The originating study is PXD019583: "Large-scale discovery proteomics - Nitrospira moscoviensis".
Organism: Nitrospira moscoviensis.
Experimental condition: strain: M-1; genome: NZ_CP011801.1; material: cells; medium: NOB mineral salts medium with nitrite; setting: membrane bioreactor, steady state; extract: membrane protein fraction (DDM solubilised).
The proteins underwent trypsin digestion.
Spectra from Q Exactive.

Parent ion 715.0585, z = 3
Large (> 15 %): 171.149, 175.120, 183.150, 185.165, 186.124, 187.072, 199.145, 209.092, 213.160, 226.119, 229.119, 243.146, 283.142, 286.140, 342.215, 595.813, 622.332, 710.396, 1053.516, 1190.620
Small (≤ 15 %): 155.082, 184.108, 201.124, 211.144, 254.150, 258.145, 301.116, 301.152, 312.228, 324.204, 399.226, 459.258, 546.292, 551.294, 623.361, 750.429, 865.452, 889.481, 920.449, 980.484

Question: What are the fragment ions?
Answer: y1 = 175.120, y4 = 551.294, y5 = 622.332, y6 = 750.429, y7 = 865.452, y8 = 980.484, y10 = 1190.620, y10++ = 595.813, b2 = 243.146, b3 = 342.215, b2-NH3 = 226.119, b3-H2O = 324.204, internal NGE = 301.116, internal VVL = 312.228

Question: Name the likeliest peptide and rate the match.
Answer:
1. NKVVLVNGEPLDDKAFTQR	almost certain
Further peaks fit a co-eluting peptide: ADVIVEYDGKPMDSPTHLR/3 at m/z 715.02, with b2 = 187.072, b3 = 286.140, b4 = 399.226, y5 = 623.361, y6 = 710.396, y9 = 1053.516